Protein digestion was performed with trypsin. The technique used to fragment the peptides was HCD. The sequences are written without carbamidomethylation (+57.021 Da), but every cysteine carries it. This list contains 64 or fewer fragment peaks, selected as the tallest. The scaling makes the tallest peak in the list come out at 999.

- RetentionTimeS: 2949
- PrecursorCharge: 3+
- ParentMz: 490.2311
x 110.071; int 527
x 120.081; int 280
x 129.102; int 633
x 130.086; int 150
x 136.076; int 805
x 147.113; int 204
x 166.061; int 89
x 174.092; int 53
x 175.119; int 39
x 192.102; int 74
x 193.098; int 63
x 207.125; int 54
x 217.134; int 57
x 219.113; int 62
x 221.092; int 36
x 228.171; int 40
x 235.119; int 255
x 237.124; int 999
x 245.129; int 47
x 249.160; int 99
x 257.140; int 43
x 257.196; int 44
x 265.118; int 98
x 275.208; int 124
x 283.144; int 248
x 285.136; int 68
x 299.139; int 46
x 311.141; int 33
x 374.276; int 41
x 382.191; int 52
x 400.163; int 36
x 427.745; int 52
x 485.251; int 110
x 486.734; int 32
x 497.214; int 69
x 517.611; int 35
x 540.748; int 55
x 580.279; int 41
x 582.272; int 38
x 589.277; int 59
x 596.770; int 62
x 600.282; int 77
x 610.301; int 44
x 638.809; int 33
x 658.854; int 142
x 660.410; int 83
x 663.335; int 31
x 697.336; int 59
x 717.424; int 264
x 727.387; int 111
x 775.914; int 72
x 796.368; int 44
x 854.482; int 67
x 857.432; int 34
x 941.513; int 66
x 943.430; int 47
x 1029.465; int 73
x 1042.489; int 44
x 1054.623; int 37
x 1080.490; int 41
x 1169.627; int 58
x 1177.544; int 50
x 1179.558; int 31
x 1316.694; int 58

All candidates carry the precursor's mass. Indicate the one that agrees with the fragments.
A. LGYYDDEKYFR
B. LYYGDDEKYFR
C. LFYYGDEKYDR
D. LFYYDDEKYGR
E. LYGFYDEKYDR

Option B.

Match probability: 99%
Marked peaks: 175.119 -> y1 | 485.251 -> y3 | 857.432 -> y6 | 486.734 -> y7++ | 1029.465 -> y8 | 596.770 -> y9++ | 249.160 -> a2 | 120.081 -> imm. F | 136.076 -> imm. Y